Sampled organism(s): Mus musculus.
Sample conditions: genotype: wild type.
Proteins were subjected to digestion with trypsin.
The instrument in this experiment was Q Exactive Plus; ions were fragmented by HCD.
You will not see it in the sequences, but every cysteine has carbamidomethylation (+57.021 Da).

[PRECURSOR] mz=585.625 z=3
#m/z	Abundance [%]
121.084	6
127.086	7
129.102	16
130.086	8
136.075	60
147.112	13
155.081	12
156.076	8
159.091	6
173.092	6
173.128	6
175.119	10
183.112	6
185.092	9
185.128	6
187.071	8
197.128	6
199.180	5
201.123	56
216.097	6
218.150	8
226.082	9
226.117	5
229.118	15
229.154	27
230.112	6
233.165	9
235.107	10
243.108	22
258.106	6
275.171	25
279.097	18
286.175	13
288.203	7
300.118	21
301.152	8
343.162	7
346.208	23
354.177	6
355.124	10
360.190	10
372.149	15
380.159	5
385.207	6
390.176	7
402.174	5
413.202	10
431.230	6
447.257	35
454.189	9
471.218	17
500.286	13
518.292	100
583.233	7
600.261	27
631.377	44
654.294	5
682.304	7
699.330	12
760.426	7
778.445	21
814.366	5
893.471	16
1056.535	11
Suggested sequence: DINQEVYN(deam)FLATAGAK
ID confidence: 0.99
Close rivals: -
Modified residues: deamidation on N8
Intensity explained: 72%
Backbone bonds with an ion: 14 of 15
Organism: Mus musculus
Neutral mass: 1753.853 Da
Order taken from the database: D1-I2
Matched peaks:
147.112 y1 +K
218.150 y2 +A
275.171 y3 +G
346.208 y4 +A
447.257 y5 +T
518.292 y6 +A
631.377 y7 +L
778.445 y8 +F
893.471 y9 +N(deam)
1056.535 y10 +Y
229.118 b2 +DI
343.162 b3 +N
471.218 b4 +Q
600.261 b5 +E
699.330 b6 +V
129.102 y1-H2O
130.086 y1-NH3
500.286 y6-H2O
454.189 b4-NH3
583.233 b5-NH3
682.304 b6-NH3
201.123 a2
155.081 internal-AT-H2O
173.092 internal-AT
185.128 internal-LA
230.112 internal-TAG
243.108 internal-NQ
258.106 internal-QE
279.097 internal-YN(deam)
286.175 internal-LAT
301.152 internal-ATAG
372.149 internal-NQE
136.075 Y immonium